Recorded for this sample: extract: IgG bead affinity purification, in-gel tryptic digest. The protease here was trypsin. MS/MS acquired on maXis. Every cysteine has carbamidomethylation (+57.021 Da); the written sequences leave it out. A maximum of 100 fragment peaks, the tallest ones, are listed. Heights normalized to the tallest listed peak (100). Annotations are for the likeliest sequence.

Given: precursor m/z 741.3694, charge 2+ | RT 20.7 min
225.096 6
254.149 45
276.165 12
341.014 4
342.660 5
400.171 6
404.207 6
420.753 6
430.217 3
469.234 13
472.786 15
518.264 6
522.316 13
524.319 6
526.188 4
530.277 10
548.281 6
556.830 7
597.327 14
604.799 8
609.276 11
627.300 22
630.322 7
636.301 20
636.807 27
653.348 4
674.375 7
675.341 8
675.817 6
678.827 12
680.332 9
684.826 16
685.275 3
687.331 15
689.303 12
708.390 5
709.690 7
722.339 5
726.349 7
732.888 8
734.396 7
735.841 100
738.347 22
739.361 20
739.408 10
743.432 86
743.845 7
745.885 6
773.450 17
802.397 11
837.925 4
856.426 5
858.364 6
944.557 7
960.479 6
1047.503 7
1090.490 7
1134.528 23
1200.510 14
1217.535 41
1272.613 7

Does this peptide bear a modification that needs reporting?
The answer is no.

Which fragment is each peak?
m/z 636.807: y12++ isotope
m/z 1134.528: y11
m/z 627.300: y12-H2O++
m/z 636.301: y12++
m/z 684.826: y13++
m/z 687.331: y6-H2O
m/z 276.165: y2
m/z 802.397: y7
m/z 680.332: b7
m/z 1047.503: y10
m/z 675.817: y13-H2O++
m/z 960.479: y9

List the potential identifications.
IPHSSSAPNLSDTR - 99%